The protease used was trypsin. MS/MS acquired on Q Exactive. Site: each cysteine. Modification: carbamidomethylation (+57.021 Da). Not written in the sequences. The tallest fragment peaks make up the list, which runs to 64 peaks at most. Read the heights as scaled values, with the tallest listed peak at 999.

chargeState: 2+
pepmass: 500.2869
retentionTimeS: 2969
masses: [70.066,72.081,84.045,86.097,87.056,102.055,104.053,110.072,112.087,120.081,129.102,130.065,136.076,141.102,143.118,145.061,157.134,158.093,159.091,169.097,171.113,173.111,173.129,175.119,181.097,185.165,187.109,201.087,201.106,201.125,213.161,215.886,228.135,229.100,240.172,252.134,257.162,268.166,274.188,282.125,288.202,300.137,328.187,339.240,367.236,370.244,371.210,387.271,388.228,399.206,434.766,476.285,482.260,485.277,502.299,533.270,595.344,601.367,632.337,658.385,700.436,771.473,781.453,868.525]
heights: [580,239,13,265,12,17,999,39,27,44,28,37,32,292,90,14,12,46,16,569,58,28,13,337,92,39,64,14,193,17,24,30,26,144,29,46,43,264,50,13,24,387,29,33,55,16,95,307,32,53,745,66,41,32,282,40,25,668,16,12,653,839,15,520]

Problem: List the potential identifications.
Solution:
* MPAVVDLVR, 0.99

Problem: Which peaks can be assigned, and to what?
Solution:
70.066	imm P
72.081	imm V
86.097	imm L/I
104.053	imm M
112.087	imm R-17
141.102	internal-PA-28
143.118	internal-AV-28
158.093	y1-17
169.097	internal-PA
171.113	internal-AV
175.119	y1
185.165	internal-LV-28
201.106	a2
213.161	internal-LV
229.100	b2
257.162	y2-17
268.166	internal-PAV
274.188	y2
282.125	b3-18
300.137	b3
328.187	internal-VDL
367.236	internal-PAVV
370.244	y3-17
371.210	a4
387.271	y3
399.206	b4
434.766	y8^2
482.260	internal-PAVVD
485.277	y4-17
502.299	y4
595.344	internal-PAVVDL
601.367	y5
700.436	y6
771.473	y7
868.525	y8

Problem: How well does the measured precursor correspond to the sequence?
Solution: The calculated m/z equals 500.2864; accordingly, the error equals +1.0 ppm.

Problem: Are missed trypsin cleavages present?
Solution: None present.

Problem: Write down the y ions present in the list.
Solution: y1, y2, y3, y4, y5, y6, y7 and y8.